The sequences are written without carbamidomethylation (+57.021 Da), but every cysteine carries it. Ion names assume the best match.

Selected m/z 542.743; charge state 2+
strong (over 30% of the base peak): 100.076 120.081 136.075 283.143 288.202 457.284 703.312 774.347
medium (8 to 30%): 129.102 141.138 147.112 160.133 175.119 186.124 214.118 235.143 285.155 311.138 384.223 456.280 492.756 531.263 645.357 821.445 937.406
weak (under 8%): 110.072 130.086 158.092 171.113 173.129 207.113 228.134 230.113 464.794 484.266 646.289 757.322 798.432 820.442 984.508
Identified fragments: 175.12 -> y1, 531.26 -> y4, 646.29 -> y5, 703.31 -> y6, 774.35 -> y7, 937.41 -> y8, 311.14 -> b2, 158.09 -> y1-NH3, 757.32 -> y7-NH3, 283.14 -> a2, 120.08 -> imm. F, 136.08 -> imm. Y
Plausible peptides:
  FYAGDNQNR | 99%
Mods: none; Molecular formula: C46H65N15O16; Backbone bonds with an ion: 6 of 8; From protein: Pre-mRNA-splicing factor SLU7 (Mp_1g12350, A0AAF6APC5); Residues: 284-292; Species: Marchantia polymorpha; Observed mass: 1083.471 Da

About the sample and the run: The sample was sourced from Marchantia polymorpha. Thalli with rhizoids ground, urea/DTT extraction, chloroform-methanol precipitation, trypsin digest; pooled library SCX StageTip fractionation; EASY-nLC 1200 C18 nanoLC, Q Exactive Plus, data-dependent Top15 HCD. Experimental condition: run type: fraction series; material: thallus with rhizoids; pooled conditions: Tak-1, Tak-2, Mpfer-1, Mpmri-1; extract: strong cation exchange fractionation; fraction: SCX fraction 7. The sample was digested using trypsin. Fragmentation by HCD; spectra measured on Q Exactive Plus.